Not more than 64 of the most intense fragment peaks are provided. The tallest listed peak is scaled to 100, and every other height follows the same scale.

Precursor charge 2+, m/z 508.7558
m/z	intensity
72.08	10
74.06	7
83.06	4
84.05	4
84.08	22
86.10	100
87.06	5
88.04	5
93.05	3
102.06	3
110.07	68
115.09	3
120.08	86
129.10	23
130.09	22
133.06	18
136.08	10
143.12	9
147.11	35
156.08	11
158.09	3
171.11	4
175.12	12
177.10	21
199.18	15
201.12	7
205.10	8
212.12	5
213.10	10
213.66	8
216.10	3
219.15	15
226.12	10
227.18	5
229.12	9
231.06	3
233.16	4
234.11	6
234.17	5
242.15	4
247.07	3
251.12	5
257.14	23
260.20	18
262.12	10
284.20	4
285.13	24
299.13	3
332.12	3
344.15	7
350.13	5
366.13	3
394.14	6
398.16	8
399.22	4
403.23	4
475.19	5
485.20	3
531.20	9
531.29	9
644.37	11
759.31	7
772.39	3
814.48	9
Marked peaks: none
Best candidate: none found
Neutral mass: 1015.497 Da

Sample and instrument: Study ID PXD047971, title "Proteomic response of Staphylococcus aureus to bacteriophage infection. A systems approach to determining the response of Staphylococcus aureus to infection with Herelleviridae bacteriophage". The material is from Staphylococcus aureus. Sample conditions: strain: SA191REV (sequence type 239); material: cells; medium: LB. Digestion: trypsin. Recorded on Q Exactive HF.